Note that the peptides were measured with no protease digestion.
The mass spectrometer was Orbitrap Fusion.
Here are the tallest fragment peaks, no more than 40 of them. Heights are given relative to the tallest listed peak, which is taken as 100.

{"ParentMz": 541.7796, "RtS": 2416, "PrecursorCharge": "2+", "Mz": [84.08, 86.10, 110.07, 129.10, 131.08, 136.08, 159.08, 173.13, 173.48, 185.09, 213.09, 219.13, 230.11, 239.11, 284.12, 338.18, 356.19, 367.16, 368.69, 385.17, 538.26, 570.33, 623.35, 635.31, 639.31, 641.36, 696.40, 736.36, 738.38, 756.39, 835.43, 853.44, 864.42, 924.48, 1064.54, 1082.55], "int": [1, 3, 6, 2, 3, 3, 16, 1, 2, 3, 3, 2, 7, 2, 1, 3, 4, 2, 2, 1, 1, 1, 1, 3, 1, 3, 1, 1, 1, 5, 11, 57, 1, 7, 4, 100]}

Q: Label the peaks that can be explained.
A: y2 +TV 219.13, y3 +H 356.19, y5 +TL 570.33, y6 +A 641.36, y7 +D 756.39, y8 +P 853.44, y9 +A 924.48, b2 +TG 159.08, b3 +A 230.11, b9 864.42, y3-H2O 338.18, y6-H2O 623.35, y7-H2O 738.38, y8-H2O 835.43, a2 131.08, prec 1082.55, int(PD-CO) 185.09, int(PD) 213.09, int(HT) 239.11, int(APD) 284.12, int(PDAT) 385.17, int(PDATLH) 635.31, imm(L/I) 86.10, imm(H) 110.07

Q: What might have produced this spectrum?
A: TGAPDATLHTV (prob. 99%)

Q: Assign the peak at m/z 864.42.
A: The peak at m/z 864.42 comes from b9, that is, the first 9 residues (TGAPDATLH), charge 1+.

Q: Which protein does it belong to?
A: Protein transport protein Sec16A (SEC16A, O15027), residues 506 to 516.

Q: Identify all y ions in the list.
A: y2, y3, y5, y6, y7, y8 and y9.